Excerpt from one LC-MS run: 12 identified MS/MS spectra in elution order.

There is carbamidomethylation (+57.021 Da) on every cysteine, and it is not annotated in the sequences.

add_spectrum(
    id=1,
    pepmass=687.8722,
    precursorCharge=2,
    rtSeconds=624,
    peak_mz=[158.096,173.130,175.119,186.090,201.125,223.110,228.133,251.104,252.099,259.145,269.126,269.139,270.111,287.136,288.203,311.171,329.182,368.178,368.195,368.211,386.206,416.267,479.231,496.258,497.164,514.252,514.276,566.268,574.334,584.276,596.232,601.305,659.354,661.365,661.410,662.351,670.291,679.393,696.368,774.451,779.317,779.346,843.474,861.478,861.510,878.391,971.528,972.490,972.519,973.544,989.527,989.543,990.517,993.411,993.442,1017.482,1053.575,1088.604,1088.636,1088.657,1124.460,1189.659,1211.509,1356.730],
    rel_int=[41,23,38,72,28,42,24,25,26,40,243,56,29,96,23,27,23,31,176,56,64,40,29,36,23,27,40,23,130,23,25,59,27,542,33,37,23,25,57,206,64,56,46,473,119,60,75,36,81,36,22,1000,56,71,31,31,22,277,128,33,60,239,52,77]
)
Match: NATVQSISGTGALR, almost certain, 99%
Formula: C56H99N19O21; Explained intensity: 73%; Order not fixed by the main ion series: N1-A2, G9-T10, G11-A12
Marked peaks:
| m/z | ion |
|---|---|
| 173.130 | TV-CO internal |
| 175.119 | y1 |
| 186.090 | b2 |
| 201.125 | TV internal |
| 259.145 | a3 |
| 269.126 | b3-H2O |
| 270.111 | b3-NH3 |
| 287.136 | b3 |
| 288.203 | y2 |
| 311.171 | TVQ-H2O internal |
| 329.182 | TVQ internal |
| 368.195 | b4-H2O |
| 386.206 | b4 |
| 416.267 | y4 |
| 496.258 | b5-H2O |
| 574.334 | y6 |
| 584.276 | b6-NH3 |
| 601.305 | b6 |
| 661.365 | y7 |
| 696.368 | b7-H2O |
| 774.451 | y8 |
| 843.474 | y9-H2O |
| 861.478 | y9 |
| 971.528 | y10-H2O |
| 972.519 | y10-NH3 |
| 989.543 | y10 |
| 1088.604 | y11 |
| 1189.659 | y12 |

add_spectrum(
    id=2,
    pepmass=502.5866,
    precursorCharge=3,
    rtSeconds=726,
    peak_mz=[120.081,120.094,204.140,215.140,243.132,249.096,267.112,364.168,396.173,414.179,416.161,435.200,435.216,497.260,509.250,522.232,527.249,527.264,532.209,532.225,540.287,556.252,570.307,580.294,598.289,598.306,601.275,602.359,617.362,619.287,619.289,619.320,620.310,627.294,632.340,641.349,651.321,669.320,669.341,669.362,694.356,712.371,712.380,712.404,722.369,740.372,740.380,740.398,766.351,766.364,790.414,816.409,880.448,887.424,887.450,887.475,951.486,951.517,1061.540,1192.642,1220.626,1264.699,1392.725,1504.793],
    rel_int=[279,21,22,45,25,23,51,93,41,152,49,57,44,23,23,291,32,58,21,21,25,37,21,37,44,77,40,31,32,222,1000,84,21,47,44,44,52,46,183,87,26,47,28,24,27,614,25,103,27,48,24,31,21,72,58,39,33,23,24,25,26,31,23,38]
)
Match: EHFIAAAFPSACGK, highly likely, 90%
Formula: C68H100N18O19S; Explained intensity: 52%; Protein: Phosphoenolpyruvate carboxykinase [GTP] (A0A0K0EJZ6); Order not fixed by the main ion series: E1-H2, C12-K14
Marked peaks:
| m/z | ion |
|---|---|
| 120.081 | imm(F) |
| 249.096 | b2-H2O |
| 267.112 | b2 |
| 364.168 | y3 |
| 396.173 | b3-H2O |
| 414.179 | b3 |
| 416.161 | PSAC internal |
| 435.200 | y4 |
| 435.216 | b8-H2O++ |
| 509.250 | b4-H2O |
| 522.232 | y5 |
| 527.264 | b4 |
| 570.307 | a5 |
| 580.294 | b5-H2O |
| 598.306 | b5 |
| 601.275 | y6-H2O |
| 619.287 | y6 |
| 620.310 | y12++ |
| 651.321 | b6-H2O |
| 669.341 | b6 |
| 712.380 | a7 |
| 722.369 | b7-H2O |
| 740.372 | b7 |
| 766.351 | y7 |
| 887.450 | b8 |

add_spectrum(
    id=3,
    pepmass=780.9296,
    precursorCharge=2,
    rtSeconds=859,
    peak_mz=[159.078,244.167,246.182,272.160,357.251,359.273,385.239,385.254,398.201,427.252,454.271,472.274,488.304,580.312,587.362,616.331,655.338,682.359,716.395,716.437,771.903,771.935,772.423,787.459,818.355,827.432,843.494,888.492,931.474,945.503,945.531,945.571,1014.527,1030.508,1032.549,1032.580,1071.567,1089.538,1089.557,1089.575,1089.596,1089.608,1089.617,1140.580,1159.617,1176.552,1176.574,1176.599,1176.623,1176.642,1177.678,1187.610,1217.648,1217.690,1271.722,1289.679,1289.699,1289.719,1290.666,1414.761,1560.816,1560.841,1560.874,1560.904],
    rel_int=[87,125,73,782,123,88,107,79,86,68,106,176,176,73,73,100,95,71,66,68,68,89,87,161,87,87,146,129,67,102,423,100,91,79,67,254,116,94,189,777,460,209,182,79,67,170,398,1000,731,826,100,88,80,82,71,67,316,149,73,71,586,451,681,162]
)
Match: TGLLSGSGTAEVELVK, almost certain, 99%
Formula: C67H117N17O25; Explained intensity: 43%; Protein: Pyruvate kinase (A0A0K0E804); Order not fixed by the main ion series: T1-G2, A10-V12, E13-L14
Marked peaks:
| m/z | ion |
|---|---|
| 159.078 | b2 |
| 244.167 | a3 |
| 246.182 | y2 |
| 272.160 | b3 |
| 357.251 | a4 |
| 385.239 | b4 |
| 454.271 | b5-H2O |
| 472.274 | b5 |
| 488.304 | y4 |
| 616.331 | b7 |
| 655.338 | b8-H2O |
| 771.935 | precursor-H2O++ |
| 772.423 | precursor-NH3++ |
| 787.459 | y7 |
| 827.432 | b10-H2O |
| 888.492 | y8 |
| 945.531 | y9 |
| 1014.527 | y10-H2O |
| 1032.549 | y10 |
| 1071.567 | y11-H2O |
| 1089.575 | y11 |
| 1176.623 | y12 |
| 1289.699 | y13 |
| 1414.761 | b15 |
| 1560.841 | precursor |

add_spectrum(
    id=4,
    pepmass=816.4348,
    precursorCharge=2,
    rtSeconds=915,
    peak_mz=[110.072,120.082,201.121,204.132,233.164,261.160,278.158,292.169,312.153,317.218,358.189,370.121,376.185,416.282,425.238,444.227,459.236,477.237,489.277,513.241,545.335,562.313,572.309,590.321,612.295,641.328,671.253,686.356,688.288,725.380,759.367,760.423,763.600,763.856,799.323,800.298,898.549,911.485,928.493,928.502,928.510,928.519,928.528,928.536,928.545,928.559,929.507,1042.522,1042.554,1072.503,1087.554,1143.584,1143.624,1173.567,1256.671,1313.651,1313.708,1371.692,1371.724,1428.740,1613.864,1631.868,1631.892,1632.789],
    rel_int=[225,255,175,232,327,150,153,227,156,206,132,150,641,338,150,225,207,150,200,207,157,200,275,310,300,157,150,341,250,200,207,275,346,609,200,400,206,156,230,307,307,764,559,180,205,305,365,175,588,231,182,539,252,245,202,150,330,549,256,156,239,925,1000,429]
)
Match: FIDLTNPATNEVIGK, almost certain, 99%
Formula: C73H118N18O24; Explained intensity: 39%; Protein: Probable methylmalonate-semialdehyde/malonate-semialdehyde dehydrogenase [acylating], mitochondrial (A0A0K0EJX1); Order not fixed by the main ion series: F1-I2, P7-A8, T9-N10, G14-K15
Marked peaks:
| m/z | ion |
|---|---|
| 120.082 | imm(F) |
| 204.132 | y2 |
| 233.164 | a2 |
| 261.160 | b2 |
| 317.218 | y3 |
| 376.185 | b3 |
| 416.282 | y4 |
| 489.277 | b4 |
| 545.335 | y5 |
| 572.309 | y11++ |
| 590.321 | b5 |
| 612.295 | PATNEV internal |
| 686.356 | y13++ |
| 760.423 | y7 |
| 911.485 | y9-NH3 |
| 928.510 | y9 |
| 1042.554 | y10 |
| 1087.554 | b10 |
| 1143.584 | y11 |
| 1256.671 | y12 |
| 1371.724 | y13 |
| 1428.740 | b13 |
| 1631.868 | precursor |

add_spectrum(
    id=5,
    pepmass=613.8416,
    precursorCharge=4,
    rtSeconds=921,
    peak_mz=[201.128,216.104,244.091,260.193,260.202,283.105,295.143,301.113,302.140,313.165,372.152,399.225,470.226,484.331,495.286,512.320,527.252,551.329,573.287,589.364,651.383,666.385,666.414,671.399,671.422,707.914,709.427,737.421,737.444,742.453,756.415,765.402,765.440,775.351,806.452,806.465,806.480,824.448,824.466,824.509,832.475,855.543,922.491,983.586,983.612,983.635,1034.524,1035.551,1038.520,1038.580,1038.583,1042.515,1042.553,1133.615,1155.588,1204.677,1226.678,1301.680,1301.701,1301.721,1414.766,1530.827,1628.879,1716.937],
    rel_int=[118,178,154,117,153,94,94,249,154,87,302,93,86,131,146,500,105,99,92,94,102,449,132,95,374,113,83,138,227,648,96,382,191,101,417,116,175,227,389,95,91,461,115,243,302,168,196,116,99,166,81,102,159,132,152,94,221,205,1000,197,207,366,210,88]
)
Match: KGVNLPGASVDLPAVSDKDITDLK, almost certain, 99%
Formula: C107H182N28O37; Explained intensity: 41%; Protein: Pyruvate kinase (A0A0K0E804); Order not fixed by the main ion series: K1-G2, V3-L5, P13-A14, S16-D17, K18-D19, I20-D22, L23-K24
Marked peaks:
| m/z | ion |
|---|---|
| 260.193 | y2 |
| 470.226 | PAVSD internal |
| 495.286 | b5-NH3 |
| 512.320 | b5 |
| 589.364 | y5 |
| 666.385 | b7 |
| 737.421 | b8 |
| 756.415 | y22+++ |
| 765.402 | y14++ |
| 806.452 | b9-H2O |
| 824.466 | b9 |
| 832.475 | y7 |
| 922.491 | y18++ |
| 1034.524 | y9 |
| 1133.615 | y10 |
| 1226.678 | precursor++ |
| 1301.701 | y12 |
| 1301.721 | b14-H2O |
| 1414.766 | y13 |
| 1628.879 | y15 |

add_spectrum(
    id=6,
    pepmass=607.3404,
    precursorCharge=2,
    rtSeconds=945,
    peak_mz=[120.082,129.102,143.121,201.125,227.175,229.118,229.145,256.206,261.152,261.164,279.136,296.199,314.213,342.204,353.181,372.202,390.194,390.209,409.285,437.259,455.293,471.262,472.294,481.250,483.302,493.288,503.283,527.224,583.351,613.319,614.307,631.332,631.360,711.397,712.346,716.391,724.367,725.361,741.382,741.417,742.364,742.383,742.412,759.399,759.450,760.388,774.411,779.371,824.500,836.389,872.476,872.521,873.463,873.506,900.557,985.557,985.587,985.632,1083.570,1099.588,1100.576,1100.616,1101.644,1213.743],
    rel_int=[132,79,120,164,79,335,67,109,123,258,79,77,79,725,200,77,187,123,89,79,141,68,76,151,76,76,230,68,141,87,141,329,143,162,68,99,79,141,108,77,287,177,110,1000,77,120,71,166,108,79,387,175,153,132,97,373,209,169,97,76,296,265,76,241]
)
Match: IDLLQQLENK, almost certain, 99%
Formula: C53H92N14O18; Explained intensity: 54%; Order not fixed by the main ion series: N9-K10
Marked peaks:
| m/z | ion |
|---|---|
| 129.102 | y1-H2O |
| 201.125 | a2 |
| 227.175 | LL internal |
| 229.118 | b2 |
| 261.152 | y2 |
| 314.213 | a3 |
| 342.204 | b3 |
| 390.194 | y3 |
| 455.293 | b4 |
| 493.288 | y8++ |
| 503.283 | y4 |
| 583.351 | b5 |
| 613.319 | y5-H2O |
| 614.307 | y5-NH3 |
| 631.332 | y5 |
| 711.397 | b6 |
| 741.382 | y6-H2O |
| 742.364 | y6-NH3 |
| 759.399 | y6 |
| 824.500 | b7 |
| 872.476 | y7 |
| 985.557 | y8 |
| 1083.570 | y9-NH3 |
| 1100.576 | y9 |

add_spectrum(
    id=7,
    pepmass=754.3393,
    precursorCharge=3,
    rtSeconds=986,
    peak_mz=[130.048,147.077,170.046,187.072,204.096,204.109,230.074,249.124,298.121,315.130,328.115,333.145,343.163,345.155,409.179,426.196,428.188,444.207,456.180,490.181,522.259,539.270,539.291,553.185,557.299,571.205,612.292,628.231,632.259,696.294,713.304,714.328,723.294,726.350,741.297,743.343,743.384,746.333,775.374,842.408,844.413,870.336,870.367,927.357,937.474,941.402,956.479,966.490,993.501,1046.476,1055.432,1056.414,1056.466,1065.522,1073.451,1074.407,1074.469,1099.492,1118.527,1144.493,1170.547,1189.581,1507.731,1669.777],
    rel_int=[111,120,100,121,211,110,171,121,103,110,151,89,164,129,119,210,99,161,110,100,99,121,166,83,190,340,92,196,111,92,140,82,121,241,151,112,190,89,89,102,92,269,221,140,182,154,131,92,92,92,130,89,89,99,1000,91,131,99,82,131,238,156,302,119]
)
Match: DNLTLWTSDAAPDDQDGLEGQ, almost certain, 99%
Formula: C94H141N25O40; Explained intensity: 45%; Order not fixed by the main ion series: D1-N2, S8-D9, P12-D14, Q15-L18
Marked peaks:
| m/z | ion |
|---|---|
| 130.048 | y1-NH3 |
| 147.077 | y1 |
| 187.072 | y2-NH3 |
| 204.096 | y2 |
| 230.074 | b2 |
| 315.130 | y3-H2O |
| 328.115 | PDD internal |
| 333.145 | y3 |
| 343.163 | b3 |
| 426.196 | b4-H2O |
| 444.207 | b4 |
| 539.291 | b5-H2O |
| 557.299 | b5 |
| 726.350 | b6-NH3 |
| 743.384 | b6 |
| 746.333 | y7 |
| 844.413 | b7 |
| 1046.476 | b9 |
| 1055.432 | y10-H2O |
| 1056.414 | y10-NH3 |
| 1073.451 | y10 |
| 1099.492 | b10-H2O |
| 1144.493 | y11 |
| 1170.547 | b11-H2O |

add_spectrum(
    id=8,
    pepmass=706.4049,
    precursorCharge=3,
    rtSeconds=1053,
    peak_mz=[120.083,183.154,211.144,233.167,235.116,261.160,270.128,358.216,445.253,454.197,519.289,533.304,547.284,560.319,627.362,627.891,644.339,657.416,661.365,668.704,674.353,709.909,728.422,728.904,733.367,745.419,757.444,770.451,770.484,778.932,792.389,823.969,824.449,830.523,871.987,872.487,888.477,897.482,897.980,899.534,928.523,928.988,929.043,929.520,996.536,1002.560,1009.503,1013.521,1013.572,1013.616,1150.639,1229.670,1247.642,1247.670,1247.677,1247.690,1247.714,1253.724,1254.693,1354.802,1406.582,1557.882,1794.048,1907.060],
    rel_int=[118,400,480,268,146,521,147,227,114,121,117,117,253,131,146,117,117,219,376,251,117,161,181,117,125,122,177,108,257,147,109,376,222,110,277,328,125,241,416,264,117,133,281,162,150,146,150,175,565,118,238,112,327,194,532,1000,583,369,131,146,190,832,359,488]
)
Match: IPIFSAAGLPHNEIAAQIVR, highly likely, 90%
Formula: C97H157N27O26; Explained intensity: 34%; Protein: Vacuolar proton pump subunit B (A0A0K0ESL1); Order not fixed by the main ion series: F4-L9, A15-R20
Marked peaks:
| m/z | ion |
|---|---|
| 120.083 | imm(F) |
| 211.144 | b2 |
| 358.216 | PIF internal |
| 657.416 | y6 |
| 668.704 | y19+++ |
| 674.353 | b13++ |
| 770.484 | y7 |
| 888.477 | y17-H2O++ |
| 897.482 | y17++ |
| 897.980 | y17++ iso1 |
| 899.534 | y8 |
| 996.536 | y9-NH3 |
| 1002.560 | y19++ |
| 1013.572 | y9 |
| 1150.639 | y10 |
| 1229.670 | y11-H2O |
| 1247.690 | y11 |
| 1907.060 | y18 |

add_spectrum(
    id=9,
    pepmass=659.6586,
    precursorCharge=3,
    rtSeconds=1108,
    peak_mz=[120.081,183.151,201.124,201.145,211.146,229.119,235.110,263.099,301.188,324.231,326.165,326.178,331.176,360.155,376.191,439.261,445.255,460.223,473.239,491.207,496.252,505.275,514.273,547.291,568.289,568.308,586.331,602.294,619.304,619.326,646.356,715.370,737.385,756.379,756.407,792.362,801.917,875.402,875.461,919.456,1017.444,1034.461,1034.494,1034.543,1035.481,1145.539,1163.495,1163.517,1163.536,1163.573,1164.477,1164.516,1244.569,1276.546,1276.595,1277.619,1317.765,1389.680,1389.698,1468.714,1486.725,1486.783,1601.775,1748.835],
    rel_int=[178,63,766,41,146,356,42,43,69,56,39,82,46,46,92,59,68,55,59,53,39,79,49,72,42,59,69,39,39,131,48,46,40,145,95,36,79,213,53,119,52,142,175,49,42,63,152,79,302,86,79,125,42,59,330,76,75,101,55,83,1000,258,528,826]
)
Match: DLFDPLIEDYHNGFGPK, almost certain, 99%
Formula: C92H129N21O28; Explained intensity: 65%; Order not fixed by the main ion series: D1-L2, G13-F14, G15-K17
Marked peaks:
| m/z | ion |
|---|---|
| 120.081 | imm(F) |
| 183.151 | PL-CO internal |
| 201.124 | a2 |
| 211.146 | PL internal |
| 229.119 | b2 |
| 301.188 | y3 |
| 324.231 | PLI internal |
| 360.155 | FDP internal |
| 376.191 | b3 |
| 460.223 | y8++ |
| 473.239 | LFDP internal |
| 491.207 | b4 |
| 505.275 | y5 |
| 602.294 | y6-NH3 |
| 619.326 | y6 |
| 756.379 | y7 |
| 792.362 | y14-H2O++ |
| 919.456 | y8 |
| 1017.444 | y9-NH3 |
| 1034.461 | y9 |
| 1163.517 | y10 |
| 1276.595 | y11 |
| 1389.680 | y12 |
| 1468.714 | y13-H2O |
| 1486.725 | y13 |
| 1601.775 | y14 |
| 1748.835 | y15 |

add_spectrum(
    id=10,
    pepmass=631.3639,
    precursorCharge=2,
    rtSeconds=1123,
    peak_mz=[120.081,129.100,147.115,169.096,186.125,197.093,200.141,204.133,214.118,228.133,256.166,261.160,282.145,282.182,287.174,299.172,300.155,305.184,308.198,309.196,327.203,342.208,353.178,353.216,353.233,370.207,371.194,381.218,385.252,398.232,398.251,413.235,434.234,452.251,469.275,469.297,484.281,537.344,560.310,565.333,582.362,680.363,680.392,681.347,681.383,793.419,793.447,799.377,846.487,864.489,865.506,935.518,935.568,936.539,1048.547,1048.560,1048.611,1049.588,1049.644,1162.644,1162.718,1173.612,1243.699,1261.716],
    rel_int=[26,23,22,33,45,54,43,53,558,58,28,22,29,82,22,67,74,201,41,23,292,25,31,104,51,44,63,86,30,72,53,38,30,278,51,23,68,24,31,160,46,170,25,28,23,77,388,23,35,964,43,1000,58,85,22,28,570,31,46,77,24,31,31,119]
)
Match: VNLAALDIFTGK, almost certain, 99%
Formula: C58H96N14O17; Explained intensity: 82%; Protein: Eukaryotic translation initiation factor 5A (A0A0K0EDM8); Order not fixed by the main ion series: none
Marked peaks:
| m/z | ion |
|---|---|
| 120.081 | imm(F) |
| 147.115 | y1 |
| 186.125 | a2 |
| 197.093 | b2-NH3 |
| 200.141 | NL-CO internal |
| 204.133 | y2 |
| 214.118 | b2 |
| 228.133 | NL internal |
| 256.166 | LAA internal |
| 261.160 | IF internal |
| 287.174 | y3-H2O |
| 299.172 | NLA internal |
| 300.155 | ALD internal |
| 305.184 | y3 |
| 309.196 | b3-H2O |
| 327.203 | b3 |
| 370.207 | NLAA internal |
| 371.194 | AALD internal |
| 381.218 | b4-NH3 |
| 398.232 | b4 |
| 434.234 | y4-H2O |
| 452.251 | y4 |
| 469.275 | b5 |
| 565.333 | y5 |
| 582.362 | b6 |
| 680.363 | y6 |
| 793.447 | y7 |
| 846.487 | y8-H2O |
| 864.489 | y8 |
| 935.518 | y9 |
| 1048.611 | y10 |
| 1162.644 | y11 |
| 1261.716 | precursor |

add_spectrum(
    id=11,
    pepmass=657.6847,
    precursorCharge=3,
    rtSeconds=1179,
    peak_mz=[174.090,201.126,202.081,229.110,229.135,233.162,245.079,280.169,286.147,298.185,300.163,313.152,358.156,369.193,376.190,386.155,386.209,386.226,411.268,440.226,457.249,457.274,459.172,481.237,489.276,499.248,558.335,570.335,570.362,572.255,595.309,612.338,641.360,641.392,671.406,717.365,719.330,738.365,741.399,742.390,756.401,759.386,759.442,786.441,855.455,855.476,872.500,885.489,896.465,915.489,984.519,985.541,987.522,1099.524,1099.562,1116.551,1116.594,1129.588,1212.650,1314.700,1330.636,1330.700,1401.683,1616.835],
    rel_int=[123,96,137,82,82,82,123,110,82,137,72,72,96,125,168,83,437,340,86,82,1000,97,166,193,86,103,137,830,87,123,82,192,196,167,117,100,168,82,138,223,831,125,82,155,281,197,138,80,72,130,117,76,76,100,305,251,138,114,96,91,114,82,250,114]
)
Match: NSPSILFIDEVDAIAPNR, almost certain, 99%
Formula: C87H139N23O29; Explained intensity: 61%; Order not fixed by the main ion series: N1-S2, P3-I5, F7-I8, P16-R18
Marked peaks:
| m/z | ion |
|---|---|
| 174.090 | a2 |
| 202.081 | b2 |
| 358.156 | IDE internal |
| 369.193 | y3-NH3 |
| 386.209 | y3 |
| 440.226 | y4-NH3 |
| 457.249 | y4 |
| 459.172 | DEVD internal |
| 481.237 | b5-H2O |
| 499.248 | b5 |
| 570.335 | y5 |
| 595.309 | b6-NH3 |
| 612.338 | b6 |
| 641.360 | y6 |
| 671.406 | PSILFI internal |
| 741.399 | b7-H2O |
| 742.390 | b7-NH3 |
| 756.401 | y7 |
| 855.455 | b8-NH3 |
| 855.476 | y8 |
| 872.500 | b8 |
| 885.489 | y16++ |
| 984.519 | y9 |
| 987.522 | b9 |
| 1099.524 | y10 |
| 1116.551 | b10 |
| 1330.636 | b12 |
| 1401.683 | b13 |

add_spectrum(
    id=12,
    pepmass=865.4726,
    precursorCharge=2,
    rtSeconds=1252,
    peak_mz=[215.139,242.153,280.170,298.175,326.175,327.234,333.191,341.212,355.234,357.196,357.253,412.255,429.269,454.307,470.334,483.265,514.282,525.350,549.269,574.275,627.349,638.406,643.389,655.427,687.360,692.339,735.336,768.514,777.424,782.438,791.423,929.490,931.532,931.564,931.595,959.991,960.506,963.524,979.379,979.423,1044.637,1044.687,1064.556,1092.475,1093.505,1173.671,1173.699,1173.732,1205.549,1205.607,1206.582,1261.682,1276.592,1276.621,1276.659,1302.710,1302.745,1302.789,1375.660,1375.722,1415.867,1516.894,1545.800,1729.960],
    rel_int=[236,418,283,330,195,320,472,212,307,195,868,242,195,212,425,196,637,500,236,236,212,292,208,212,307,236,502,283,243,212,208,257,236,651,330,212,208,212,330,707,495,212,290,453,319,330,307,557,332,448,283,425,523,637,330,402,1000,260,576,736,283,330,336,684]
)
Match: ALGIVALLDEGETDWK, highly likely, 90%
Formula: C78H124N18O26; Explained intensity: 19%; Order not fixed by the main ion series: A1-L2, L8-E10, G11-E12, T13-D14, W15-K16
Marked peaks:
| m/z | ion |
|---|---|
| 242.153 | b3 |
| 333.191 | y2 |
| 355.234 | b4 |
| 454.307 | b5 |
| 549.269 | y4 |
| 735.336 | y6 |
| 1092.475 | y9 |
| 1205.549 | y10 |
| 1276.592 | y11 |
| 1375.660 | y12 |
| 1545.800 | y14 |

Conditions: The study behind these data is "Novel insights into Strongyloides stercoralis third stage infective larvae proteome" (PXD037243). Taxonomy: Strongyloides stercoralis. Conditions of this sample: material: infective third-stage larvae (iL3); time: 3 days agar plate culture; extract: RapiGest SF in TEAB lysate, tryptic digest. Proteins were subjected to digestion with trypsin. Mass spectrometer used: TripleTOF 5600.